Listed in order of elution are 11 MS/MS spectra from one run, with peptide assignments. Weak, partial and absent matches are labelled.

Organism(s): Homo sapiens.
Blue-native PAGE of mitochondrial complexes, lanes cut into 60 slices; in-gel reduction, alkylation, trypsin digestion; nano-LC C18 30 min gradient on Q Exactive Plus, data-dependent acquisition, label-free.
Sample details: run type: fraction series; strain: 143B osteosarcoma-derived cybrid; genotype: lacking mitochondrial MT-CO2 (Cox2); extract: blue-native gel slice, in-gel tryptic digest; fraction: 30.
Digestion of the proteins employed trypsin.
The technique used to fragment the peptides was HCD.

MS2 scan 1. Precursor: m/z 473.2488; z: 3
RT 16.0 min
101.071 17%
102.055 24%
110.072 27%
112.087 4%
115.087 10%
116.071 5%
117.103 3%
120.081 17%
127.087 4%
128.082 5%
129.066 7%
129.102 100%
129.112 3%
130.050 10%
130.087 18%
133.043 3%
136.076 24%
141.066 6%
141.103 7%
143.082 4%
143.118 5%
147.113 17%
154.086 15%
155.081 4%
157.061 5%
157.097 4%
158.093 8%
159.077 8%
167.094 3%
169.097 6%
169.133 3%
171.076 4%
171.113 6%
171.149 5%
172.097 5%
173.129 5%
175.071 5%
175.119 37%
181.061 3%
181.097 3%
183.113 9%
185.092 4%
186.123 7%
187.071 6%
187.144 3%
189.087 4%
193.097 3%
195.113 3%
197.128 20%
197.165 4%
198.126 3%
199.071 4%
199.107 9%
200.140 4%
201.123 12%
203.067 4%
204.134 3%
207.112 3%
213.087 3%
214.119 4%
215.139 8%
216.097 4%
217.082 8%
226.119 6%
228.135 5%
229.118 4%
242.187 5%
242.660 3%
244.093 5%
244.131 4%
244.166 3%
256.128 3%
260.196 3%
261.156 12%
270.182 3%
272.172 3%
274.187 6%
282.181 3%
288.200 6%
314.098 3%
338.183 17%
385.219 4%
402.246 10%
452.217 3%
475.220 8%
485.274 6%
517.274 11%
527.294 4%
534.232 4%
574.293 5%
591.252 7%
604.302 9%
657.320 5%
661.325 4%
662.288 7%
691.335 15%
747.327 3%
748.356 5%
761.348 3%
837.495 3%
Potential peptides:
1. (cam)-LKGELESSDQVR (confidence 55%)
2. LKGE(cam)LESSDQVR (confidence 15%)
Assigned peaks, taking the likeliest candidate: [(101.071, "imm(Q)"), (102.055, "imm(E)"), (112.087, "imm(R-NH3)"), (129.112, "imm(R)"), (141.103, "b2-H2O 2+"), (143.118, "a1"), (158.093, "y1-NH3"), (171.113, "b1"), (175.119, "y1"), (274.187, "y2"), (282.181, "b2-NH3"), (385.219, "y3-NH3"), (402.246, "y3"), (485.274, "b4"), (517.274, "y4"), (604.302, "y5"), (691.335, "y6")]

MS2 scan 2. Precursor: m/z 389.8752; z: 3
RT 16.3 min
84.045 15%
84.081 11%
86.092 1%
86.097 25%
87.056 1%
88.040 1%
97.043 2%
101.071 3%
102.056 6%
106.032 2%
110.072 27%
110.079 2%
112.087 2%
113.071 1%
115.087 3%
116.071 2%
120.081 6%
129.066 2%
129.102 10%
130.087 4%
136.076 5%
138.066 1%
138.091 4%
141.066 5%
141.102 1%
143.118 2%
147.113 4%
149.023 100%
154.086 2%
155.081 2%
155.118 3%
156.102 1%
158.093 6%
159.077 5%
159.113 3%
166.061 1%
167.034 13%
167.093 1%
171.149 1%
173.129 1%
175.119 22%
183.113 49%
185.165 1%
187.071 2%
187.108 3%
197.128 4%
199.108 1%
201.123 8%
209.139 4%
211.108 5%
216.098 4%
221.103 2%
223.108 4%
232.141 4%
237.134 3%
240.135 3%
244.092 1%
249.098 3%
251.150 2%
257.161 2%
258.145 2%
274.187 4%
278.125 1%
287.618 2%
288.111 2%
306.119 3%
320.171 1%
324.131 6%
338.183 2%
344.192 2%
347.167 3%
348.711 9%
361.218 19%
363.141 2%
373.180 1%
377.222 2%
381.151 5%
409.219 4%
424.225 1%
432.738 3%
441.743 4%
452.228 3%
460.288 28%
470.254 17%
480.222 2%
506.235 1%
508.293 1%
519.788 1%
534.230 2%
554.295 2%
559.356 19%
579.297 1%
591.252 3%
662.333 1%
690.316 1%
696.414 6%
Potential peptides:
1. EVGE(cam)HVVSVR (confidence 70%)
Assigned peaks: [(84.045, "imm(E-H2O)"), (102.056, "a1"), (110.072, "imm(H)"), (112.087, "imm(R-NH3)"), (158.093, "y1-NH3"), (175.119, "y1"), (201.123, "a2"), (211.108, "b2-H2O"), (257.161, "y2-NH3"), (258.145, "a3"), (274.187, "y2"), (344.192, "y3-NH3"), (348.711, "y6 2+"), (361.218, "y3"), (363.141, "internal GE(cam)H-H2O"), (381.151, "internal GE(cam)H"), (432.738, "y7-H2O 2+"), (441.743, "y7 2+"), (460.288, "y4"), (470.254, "y8 2+"), (480.222, "internal VGE(cam)H"), (519.788, "y9 2+"), (559.356, "y5"), (591.252, "b5-H2O"), (690.316, "b6-H2O"), (696.414, "y6")]

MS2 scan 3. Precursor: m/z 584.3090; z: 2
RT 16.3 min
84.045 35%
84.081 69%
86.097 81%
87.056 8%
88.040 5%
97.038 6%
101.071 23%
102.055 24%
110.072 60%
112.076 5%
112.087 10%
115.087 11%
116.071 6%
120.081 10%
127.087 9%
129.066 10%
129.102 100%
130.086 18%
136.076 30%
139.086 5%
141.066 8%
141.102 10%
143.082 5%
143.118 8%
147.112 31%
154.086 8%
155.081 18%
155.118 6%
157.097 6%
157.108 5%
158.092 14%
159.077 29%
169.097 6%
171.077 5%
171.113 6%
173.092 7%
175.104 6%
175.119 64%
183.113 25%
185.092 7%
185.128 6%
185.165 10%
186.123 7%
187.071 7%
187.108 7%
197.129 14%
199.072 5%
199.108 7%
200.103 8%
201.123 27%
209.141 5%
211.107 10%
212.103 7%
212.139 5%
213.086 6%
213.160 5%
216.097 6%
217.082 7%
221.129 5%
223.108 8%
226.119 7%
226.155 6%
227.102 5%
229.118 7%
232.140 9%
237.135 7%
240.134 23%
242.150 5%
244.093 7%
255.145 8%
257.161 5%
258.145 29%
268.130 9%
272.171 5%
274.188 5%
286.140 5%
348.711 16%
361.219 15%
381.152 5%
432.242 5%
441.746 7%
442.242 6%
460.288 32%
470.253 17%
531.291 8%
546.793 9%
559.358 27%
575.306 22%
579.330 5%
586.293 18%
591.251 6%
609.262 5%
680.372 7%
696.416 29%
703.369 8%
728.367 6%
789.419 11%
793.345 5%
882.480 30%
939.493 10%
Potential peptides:
1. EVGE(cam)HVVSVR (confidence 75%)
Assigned peaks: [(84.045, "imm(E-H2O)"), (102.055, "a1"), (110.072, "imm(H)"), (112.087, "imm(R-NH3)"), (157.108, "y1-H2O"), (158.092, "y1-NH3"), (175.119, "y1"), (201.123, "a2"), (211.107, "b2-H2O"), (229.118, "b2"), (257.161, "y2-NH3"), (258.145, "a3"), (268.130, "b3-H2O"), (274.188, "y2"), (286.140, "b3"), (348.711, "y6 2+"), (361.219, "y3"), (381.152, "internal GE(cam)H"), (441.746, "y7 2+"), (460.288, "y4"), (470.253, "y8 2+"), (559.358, "y5"), (575.306, "p-H2O 2+"), (591.251, "b5-H2O"), (609.262, "b5"), (696.416, "y6"), (882.480, "y7"), (939.493, "y8")]

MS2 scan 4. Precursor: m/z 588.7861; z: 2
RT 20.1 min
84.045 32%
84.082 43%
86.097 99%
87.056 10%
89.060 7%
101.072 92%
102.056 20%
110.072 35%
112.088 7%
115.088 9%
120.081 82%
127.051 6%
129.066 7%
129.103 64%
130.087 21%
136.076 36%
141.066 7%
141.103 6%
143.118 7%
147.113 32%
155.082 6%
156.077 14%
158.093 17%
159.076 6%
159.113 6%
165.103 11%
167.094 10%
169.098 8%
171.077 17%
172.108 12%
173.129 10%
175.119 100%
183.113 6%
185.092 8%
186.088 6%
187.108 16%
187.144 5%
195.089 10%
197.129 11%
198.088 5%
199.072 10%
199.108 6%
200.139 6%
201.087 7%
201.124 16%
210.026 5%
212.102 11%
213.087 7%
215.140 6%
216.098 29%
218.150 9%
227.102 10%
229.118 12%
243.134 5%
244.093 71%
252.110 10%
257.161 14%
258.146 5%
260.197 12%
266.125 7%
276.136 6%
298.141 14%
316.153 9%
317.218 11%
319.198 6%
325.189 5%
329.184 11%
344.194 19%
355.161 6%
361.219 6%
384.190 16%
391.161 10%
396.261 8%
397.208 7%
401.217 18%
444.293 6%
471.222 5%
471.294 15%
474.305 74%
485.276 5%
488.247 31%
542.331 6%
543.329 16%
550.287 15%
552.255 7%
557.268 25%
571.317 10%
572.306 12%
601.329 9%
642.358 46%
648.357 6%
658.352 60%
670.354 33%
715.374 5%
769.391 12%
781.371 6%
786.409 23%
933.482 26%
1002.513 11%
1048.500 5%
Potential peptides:
1. (cam)-ADFQGISPER (confidence 75%)
2. AD(cam)FQGISPER (confidence 10%)
Assigned peaks, taking the likeliest candidate: [(84.045, "imm(E-H2O)"), (86.097, "imm(L/I)"), (101.072, "a1"), (102.056, "imm(E)"), (112.088, "imm(R-NH3)"), (120.081, "imm(F)"), (129.066, "b1"), (158.093, "y1-NH3"), (175.119, "y1"), (216.098, "a2"), (244.093, "b2"), (258.146, "internal GIS"), (384.190, "y3-NH3"), (391.161, "b3"), (401.217, "y3"), (471.222, "y4-NH3"), (488.247, "y4"), (601.329, "y5"), (658.352, "y6"), (769.391, "y7-NH3"), (786.409, "y7"), (933.482, "y8"), (1048.500, "y9")]

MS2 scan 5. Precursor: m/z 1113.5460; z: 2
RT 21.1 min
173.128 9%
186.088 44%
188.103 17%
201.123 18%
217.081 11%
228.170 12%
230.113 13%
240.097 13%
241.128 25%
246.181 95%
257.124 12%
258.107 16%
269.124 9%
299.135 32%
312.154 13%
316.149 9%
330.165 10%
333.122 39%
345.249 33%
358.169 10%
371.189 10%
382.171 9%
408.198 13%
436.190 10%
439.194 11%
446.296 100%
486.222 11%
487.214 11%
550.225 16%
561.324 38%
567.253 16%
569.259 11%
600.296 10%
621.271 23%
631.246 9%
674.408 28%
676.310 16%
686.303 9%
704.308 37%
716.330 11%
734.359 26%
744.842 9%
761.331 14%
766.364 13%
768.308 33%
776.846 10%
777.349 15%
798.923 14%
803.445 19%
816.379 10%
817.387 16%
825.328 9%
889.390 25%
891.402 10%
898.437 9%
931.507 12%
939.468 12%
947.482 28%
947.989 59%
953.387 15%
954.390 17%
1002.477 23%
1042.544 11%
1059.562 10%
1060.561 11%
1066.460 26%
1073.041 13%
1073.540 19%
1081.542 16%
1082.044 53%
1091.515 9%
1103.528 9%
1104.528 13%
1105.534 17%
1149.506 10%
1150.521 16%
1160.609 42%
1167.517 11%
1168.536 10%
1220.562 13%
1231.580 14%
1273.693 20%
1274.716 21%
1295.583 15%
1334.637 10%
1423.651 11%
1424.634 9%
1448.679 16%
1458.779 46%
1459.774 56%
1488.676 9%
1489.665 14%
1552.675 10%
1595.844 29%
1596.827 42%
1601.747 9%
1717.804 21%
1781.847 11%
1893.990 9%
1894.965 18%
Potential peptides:
1. GAGM(ox)P(ox)GQHGQITQQELDTVVK (confidence 70%)
Assigned peaks: [(186.088, "b3"), (228.170, "y2-H2O"), (246.181, "y2"), (269.124, "b4-CH4SO"), (299.135, "internal P(ox)GQ"), (312.154, "internal LDT-H2O"), (316.149, "internal DTV"), (330.165, "internal LDT"), (333.122, "b4"), (345.249, "y3"), (358.169, "internal TQQ"), (371.189, "internal QEL"), (382.171, "b5-CH4SO"), (436.190, "internal P(ox)GQH"), (439.194, "b6-CH4SO"), (446.296, "y4"), (486.222, "internal QELD"), (487.214, "internal TQQE"), (561.324, "y5"), (567.253, "b7-CH4SO"), (621.271, "internal P(ox)GQHGQ"), (631.246, "b7"), (674.408, "y6"), (704.308, "b8-CH4SO"), (761.331, "b9-CH4SO"), (768.308, "b8"), (776.846, "b15 2+"), (777.349, "b15 2+ M+1"), (803.445, "y7"), (825.328, "b9"), (889.390, "b10-CH4SO"), (931.507, "y8"), (947.482, "y17 2+"), (947.989, "y17 2+ M+1"), (953.387, "b10"), (954.390, "b10 M+1"), (1002.477, "b11-CH4SO"), (1042.544, "y9-NH3"), (1059.562, "y9"), (1060.561, "y9 M+1"), (1066.460, "b11"), (1081.542, "p-CH4SO 2+"), (1104.528, "p-H2O 2+"), (1149.506, "b12-H2O"), (1160.609, "y10"), (1167.517, "b12"), (1231.580, "b13-CH4SO"), (1273.693, "y11"), (1295.583, "b13"), (1423.651, "b14"), (1458.779, "y13"), (1459.774, "y13 M+1"), (1488.676, "b15-CH4SO"), (1552.675, "b15"), (1595.844, "y14"), (1893.990, "y17")]

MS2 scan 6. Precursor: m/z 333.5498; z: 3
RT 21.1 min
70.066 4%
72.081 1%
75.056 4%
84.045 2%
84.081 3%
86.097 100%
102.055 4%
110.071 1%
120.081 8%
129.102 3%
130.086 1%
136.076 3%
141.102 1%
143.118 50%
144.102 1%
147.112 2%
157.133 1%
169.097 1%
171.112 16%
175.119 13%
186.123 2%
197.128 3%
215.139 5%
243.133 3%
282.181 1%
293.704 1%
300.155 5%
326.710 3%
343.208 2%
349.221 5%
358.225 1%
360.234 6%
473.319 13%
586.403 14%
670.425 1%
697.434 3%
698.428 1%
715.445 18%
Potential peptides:
1. IGIEIIK(cam)R (confidence 90%)
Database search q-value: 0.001
Assigned peaks: [(84.045, "imm(E-H2O)"), (86.097, "imm(L/I)"), (102.055, "imm(E)"), (143.118, "a2"), (171.112, "b2"), (175.119, "y1"), (215.139, "internal IE-CO"), (243.133, "internal IE"), (293.704, "y4 2+"), (300.155, "internal GIE"), (343.208, "y2-NH3"), (349.221, "y5-H2O 2+"), (358.225, "y5 2+"), (360.234, "y2"), (473.319, "y3"), (586.403, "y4"), (697.434, "y5-H2O"), (715.445, "y5")]

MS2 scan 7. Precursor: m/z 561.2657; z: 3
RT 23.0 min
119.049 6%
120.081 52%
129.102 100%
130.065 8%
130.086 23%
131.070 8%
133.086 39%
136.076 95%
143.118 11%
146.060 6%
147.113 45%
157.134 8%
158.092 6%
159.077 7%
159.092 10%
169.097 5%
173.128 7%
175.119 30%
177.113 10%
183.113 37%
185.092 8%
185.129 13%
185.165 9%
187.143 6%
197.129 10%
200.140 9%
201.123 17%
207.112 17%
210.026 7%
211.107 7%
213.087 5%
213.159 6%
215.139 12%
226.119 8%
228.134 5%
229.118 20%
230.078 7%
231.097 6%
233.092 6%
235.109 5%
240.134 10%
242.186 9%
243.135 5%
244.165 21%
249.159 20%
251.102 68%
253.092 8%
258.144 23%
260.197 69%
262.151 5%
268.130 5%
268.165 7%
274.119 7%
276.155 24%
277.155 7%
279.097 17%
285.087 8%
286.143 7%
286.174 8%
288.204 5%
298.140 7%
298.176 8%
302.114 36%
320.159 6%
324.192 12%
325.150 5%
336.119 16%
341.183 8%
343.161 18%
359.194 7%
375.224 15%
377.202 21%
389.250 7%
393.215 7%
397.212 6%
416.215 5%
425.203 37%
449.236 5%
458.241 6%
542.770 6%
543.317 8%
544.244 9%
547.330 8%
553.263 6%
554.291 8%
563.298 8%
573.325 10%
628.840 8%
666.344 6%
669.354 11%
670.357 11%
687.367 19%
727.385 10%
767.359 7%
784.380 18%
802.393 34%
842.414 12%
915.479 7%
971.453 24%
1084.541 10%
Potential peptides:
1. DYGVYLEDSGH(cam)TLR (confidence 60%)
2. DYGVYLED(cam)SGHTLR (confidence 15%)
Assigned peaks, taking the likeliest candidate: [(136.076, "imm(Y)"), (158.092, "y1-NH3"), (175.119, "y1"), (251.102, "a2"), (279.097, "b2"), (288.204, "y2"), (320.159, "internal YGV"), (336.119, "b3"), (389.250, "y3"), (542.770, "y9 2+"), (727.385, "y6"), (842.414, "y7"), (971.453, "y8"), (1084.541, "y9")]

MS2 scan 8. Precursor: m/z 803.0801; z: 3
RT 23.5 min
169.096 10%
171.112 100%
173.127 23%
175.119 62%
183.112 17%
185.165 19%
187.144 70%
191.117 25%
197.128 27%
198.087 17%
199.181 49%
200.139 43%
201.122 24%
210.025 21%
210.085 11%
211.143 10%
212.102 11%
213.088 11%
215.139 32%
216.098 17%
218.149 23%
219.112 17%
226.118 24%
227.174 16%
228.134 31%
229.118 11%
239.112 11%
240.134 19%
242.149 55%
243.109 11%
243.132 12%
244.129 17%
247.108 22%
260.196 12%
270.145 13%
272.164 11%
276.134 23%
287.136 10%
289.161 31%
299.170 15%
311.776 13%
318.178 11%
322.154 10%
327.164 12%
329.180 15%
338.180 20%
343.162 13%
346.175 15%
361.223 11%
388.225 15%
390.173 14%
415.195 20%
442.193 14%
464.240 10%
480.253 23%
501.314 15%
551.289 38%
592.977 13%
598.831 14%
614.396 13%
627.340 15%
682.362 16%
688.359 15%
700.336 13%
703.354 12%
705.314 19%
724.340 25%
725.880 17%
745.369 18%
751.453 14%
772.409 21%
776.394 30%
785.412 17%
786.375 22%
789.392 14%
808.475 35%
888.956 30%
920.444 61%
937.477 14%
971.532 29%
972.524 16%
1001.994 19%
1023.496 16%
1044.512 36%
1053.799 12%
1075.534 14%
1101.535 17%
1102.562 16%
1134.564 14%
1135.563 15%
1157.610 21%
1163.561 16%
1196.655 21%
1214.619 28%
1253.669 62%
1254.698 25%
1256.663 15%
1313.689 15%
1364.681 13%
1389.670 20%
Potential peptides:
1. AVAFQNPQTHVIENLH(cam)AAAYR (confidence 45%)
2. AVAFQNPQTH(cam)VIENLHAAAYR (confidence 20%)
3. AVAFQNPQTHVIE(cam)NLHAAAYR (confidence 5%)
Assigned peaks, taking the likeliest candidate: [(171.112, "b2"), (175.119, "y1"), (242.149, "b3"), (318.178, "internal VAF"), (327.164, "internal PQT"), (338.180, "y2"), (390.173, "internal FQN"), (480.253, "y4"), (551.289, "y5"), (725.880, "y12 2+"), (745.369, "y6"), (776.394, "y13 2+"), (888.956, "y15 2+"), (920.444, "b16-NH3 2+"), (1101.535, "y9"), (1214.619, "y10"), (1313.689, "y11")]

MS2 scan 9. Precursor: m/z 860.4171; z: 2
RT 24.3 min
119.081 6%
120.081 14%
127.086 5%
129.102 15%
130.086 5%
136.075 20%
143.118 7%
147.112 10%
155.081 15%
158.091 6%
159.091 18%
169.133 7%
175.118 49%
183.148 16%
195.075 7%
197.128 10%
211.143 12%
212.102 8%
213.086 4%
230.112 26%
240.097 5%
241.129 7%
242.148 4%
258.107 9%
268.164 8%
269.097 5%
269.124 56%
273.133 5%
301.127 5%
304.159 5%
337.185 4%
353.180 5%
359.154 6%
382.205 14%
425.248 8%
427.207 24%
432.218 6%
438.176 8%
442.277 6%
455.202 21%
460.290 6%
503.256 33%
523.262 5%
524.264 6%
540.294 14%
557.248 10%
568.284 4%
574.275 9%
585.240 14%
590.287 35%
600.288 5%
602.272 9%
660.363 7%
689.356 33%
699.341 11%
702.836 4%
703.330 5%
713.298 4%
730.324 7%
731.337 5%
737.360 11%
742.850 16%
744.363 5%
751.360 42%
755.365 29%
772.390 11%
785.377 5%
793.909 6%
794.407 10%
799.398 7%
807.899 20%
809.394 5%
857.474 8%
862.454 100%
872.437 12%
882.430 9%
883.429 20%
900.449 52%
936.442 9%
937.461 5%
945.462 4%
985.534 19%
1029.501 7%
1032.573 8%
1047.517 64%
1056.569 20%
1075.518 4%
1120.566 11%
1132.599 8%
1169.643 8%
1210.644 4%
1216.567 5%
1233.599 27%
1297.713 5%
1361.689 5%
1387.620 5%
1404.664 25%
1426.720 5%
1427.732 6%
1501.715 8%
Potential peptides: no peptide assigned

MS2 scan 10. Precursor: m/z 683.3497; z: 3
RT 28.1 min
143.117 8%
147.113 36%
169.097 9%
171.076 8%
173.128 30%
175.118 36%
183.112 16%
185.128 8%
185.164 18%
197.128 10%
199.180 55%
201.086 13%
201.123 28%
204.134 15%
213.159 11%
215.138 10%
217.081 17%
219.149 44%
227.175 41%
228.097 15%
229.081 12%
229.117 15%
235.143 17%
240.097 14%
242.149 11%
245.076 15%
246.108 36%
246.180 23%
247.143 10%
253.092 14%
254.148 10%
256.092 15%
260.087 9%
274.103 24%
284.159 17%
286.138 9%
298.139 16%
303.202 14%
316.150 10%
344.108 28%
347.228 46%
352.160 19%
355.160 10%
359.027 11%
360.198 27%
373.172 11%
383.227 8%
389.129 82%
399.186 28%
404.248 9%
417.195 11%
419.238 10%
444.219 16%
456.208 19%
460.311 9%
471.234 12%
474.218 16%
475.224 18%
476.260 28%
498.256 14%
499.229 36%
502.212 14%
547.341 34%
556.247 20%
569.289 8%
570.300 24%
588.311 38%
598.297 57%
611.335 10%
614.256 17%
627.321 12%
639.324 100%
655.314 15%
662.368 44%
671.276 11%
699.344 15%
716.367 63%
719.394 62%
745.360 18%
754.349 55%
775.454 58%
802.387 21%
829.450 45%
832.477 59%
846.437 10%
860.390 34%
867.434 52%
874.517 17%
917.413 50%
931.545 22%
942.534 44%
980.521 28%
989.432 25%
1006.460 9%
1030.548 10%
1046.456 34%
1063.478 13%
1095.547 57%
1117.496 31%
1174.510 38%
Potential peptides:
1. FVDHVFD(cam)EQVIDSLTVK (confidence 25%)
2. FVDHVFDEQVID(cam)SLTVK (confidence 25%)
3. FVDHVFDE(cam)QVIDSLTVK (confidence 10%)
4. FVDH(cam)VFDEQVIDSLTVK (confidence 5%)
Assigned peaks, taking the likeliest candidate: [(147.113, "y1"), (219.149, "a2"), (246.180, "y2"), (247.143, "b2"), (298.139, "internal IDS-H2O"), (316.150, "internal IDS"), (347.228, "y3"), (352.160, "internal VDH"), (417.195, "internal DSLT"), (460.311, "y4"), (471.234, "a4"), (499.229, "b4"), (547.341, "y5"), (556.247, "internal HVFD(cam)"), (570.300, "a5"), (598.297, "b5"), (662.368, "y6"), (745.360, "b6"), (775.454, "y7"), (874.517, "y8"), (917.413, "b7"), (1046.456, "b8"), (1174.510, "b9")]

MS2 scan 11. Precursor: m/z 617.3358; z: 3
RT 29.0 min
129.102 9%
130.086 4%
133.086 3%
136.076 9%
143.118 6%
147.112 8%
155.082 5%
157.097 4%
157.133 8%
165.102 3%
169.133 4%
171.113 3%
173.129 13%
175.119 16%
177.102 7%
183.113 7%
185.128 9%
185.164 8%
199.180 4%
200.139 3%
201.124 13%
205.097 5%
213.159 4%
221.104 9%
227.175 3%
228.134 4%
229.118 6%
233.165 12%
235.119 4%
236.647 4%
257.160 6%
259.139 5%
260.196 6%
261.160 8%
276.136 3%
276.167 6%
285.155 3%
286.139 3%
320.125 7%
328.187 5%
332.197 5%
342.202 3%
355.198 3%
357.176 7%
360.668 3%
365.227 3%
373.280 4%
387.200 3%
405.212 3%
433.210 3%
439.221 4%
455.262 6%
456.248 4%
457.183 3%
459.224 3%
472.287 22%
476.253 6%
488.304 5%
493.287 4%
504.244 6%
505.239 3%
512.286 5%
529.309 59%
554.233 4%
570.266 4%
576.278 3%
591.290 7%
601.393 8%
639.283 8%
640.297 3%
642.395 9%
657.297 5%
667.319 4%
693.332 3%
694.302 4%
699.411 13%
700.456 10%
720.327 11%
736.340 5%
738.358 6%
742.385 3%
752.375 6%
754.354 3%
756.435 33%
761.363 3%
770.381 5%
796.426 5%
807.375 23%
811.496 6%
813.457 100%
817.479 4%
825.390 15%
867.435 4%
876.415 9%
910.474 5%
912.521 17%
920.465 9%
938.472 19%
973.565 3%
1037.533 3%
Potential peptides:
1. APHN(deam)GFLSLVGGGLGPVTR (confidence 90%)
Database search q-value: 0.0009
Assigned peaks: [(129.102, "internal VG-CO"), (143.118, "internal GL-CO"), (155.082, "internal GP"), (157.097, "internal VG"), (171.113, "internal GL"), (173.129, "internal LS-CO"), (175.119, "y1"), (177.102, "internal GF-CO"), (183.113, "internal LS-H2O"), (185.164, "internal LV-CO"), (201.124, "internal LS"), (205.097, "internal GF"), (213.159, "internal LV"), (228.134, "y4-NH3 2+"), (233.165, "internal FL-CO"), (235.119, "internal PH"), (236.647, "y4 2+"), (259.139, "y2-NH3"), (261.160, "internal FL"), (276.167, "y2"), (285.155, "internal GGGL"), (320.125, "internal N(deam)GF"), (355.198, "internal GPVT"), (405.212, "internal GFLS"), (433.210, "internal N(deam)GFL"), (455.262, "y4-NH3"), (457.183, "internal HN(deam)GF"), (472.287, "y4"), (512.286, "y5-NH3"), (529.309, "y5"), (554.233, "internal PHN(deam)GF"), (642.395, "y6"), (667.319, "internal PHN(deam)GFL"), (699.411, "y7"), (738.358, "b7"), (756.435, "y8"), (796.426, "y9-NH3"), (807.375, "b8-H2O"), (813.457, "y9"), (825.390, "b8"), (910.474, "a9"), (912.521, "y10"), (920.465, "b9-H2O"), (938.472, "b9"), (1037.533, "b10")]